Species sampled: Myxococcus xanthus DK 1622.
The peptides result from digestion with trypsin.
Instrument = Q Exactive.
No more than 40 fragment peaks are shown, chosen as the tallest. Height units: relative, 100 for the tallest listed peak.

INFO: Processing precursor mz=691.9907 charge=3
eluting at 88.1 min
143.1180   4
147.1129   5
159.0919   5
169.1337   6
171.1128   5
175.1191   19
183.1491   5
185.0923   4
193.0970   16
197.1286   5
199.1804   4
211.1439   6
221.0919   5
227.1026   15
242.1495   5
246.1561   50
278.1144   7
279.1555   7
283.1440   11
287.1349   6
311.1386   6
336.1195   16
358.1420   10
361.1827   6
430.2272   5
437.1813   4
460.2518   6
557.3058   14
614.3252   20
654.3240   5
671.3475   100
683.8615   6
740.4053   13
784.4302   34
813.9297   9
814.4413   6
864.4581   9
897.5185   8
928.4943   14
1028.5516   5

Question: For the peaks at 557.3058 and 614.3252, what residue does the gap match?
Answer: The residue mass of glycine (G) is 57.0215, which matches the gap of 57.0194.

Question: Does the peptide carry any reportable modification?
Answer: No, there is none to report.

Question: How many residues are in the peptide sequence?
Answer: It has 19 residues.

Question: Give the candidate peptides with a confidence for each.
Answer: GDYFYSSPEMLLGGPVDAR
Match confidence: near certain
Alternatives: none in contention

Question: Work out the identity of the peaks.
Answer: y(1) 175.1191 | y(2) 246.1561 | y(3) 361.1827 | y(4) 460.2518 | y(5) 557.3058 | y(5)(2+) 279.1555 | y(6) 614.3252 | y(7) 671.3475 | y(8) 784.4302 | y(9) 897.5185 | y(10) 1028.5516 | b(3) 336.1195 | y(7)-NH3 654.3240 | int LG-CO 143.1180 | int PV-CO 169.1337 | int LG 171.1128 | int SP 185.0923 | int PV 197.1286 | int PE 227.1026 | int YF-CO 283.1440 | int YF 311.1386 | int PEM 358.1420